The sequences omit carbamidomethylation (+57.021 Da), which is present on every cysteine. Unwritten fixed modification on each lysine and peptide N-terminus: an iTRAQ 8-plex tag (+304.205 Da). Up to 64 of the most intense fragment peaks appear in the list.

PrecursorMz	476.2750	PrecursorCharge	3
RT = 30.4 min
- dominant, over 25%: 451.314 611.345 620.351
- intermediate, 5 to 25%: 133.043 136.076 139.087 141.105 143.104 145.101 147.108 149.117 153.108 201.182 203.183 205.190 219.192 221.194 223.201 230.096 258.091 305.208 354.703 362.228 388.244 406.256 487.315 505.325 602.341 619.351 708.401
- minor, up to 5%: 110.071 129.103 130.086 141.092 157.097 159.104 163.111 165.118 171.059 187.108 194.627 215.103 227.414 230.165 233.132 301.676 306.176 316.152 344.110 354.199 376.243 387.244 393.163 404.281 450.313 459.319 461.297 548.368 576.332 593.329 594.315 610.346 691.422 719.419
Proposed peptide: TVDVPCK (confidence 99%)
Error: -5.6 ppm
Cleavages seen: 6 of 6
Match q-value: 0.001
Protein's organism: Capra hircus
Order not shown by the fragments: none
Fragment matches:
b3: 620.351
y2: 611.345
y1: 451.314
y3^2: 354.703
b1: 406.256
y3: 708.401
internal PC-CO: 230.096
b2: 505.325
intact tag: 305.208
b3-H2O: 602.341
internal PC: 258.091
b2-H2O: 487.315
Imm-C(cam): 133.043
internal VD: 215.103
b4: 719.419
internal VD-CO: 187.108
a4: 691.422
y2^2: 306.176
y2-NH3: 594.315

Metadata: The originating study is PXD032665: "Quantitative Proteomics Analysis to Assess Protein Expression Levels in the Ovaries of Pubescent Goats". The sample analysed here came from Capra hircus. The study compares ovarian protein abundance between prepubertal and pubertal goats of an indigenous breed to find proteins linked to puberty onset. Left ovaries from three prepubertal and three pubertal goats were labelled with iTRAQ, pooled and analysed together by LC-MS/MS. Sample details: strain: Anhui white goat; material: ovary; itraq mix: prepubertal and pubertal ovaries. Enzyme: trypsin. Analysis was carried out on Q Exactive HF.